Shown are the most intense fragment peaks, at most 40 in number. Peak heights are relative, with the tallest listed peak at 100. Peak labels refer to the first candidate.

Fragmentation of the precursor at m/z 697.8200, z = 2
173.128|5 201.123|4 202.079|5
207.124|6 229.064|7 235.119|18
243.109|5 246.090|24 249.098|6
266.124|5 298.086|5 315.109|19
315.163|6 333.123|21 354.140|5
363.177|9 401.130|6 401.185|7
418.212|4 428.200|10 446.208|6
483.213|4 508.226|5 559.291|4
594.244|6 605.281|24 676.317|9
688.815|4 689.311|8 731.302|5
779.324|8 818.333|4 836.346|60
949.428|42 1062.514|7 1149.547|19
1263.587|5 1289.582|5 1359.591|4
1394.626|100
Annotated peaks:
y2+	243.109
y4+	508.226
y5+	605.281
y6+	676.317
y7+	779.324
y8+	836.346
y9+	949.428
y10+	1062.514
y11+	1149.547
y12+	1263.587
b2+	246.090
b3+	333.123
b4+	446.208
b5+	559.291
b12+	1289.582
y3-NH3+	354.140
y8-H2O+	818.333
b2-NH3+	229.064
b3-H2O+	315.109
b4-H2O+	428.200
a4+	418.212
parent-H2O++	688.815
parent-NH3++	689.311
parent+	1394.626
internal SL-CO	173.128
internal SL	201.123
internal PH-CO	207.124
internal PH	235.119
internal HQ	266.124
internal NSL	315.163
internal PHQ	363.177
Possible peptides:
- MNSLLGCAPHQHS, probability 99%
Modified residues: none | Formula: C57H91N19O18S2 | Intensity explained: 90% | Measured neutral mass: 1393.625 Da

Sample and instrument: The proteins underwent trypsin digestion. Analysis was carried out on Q Exactive.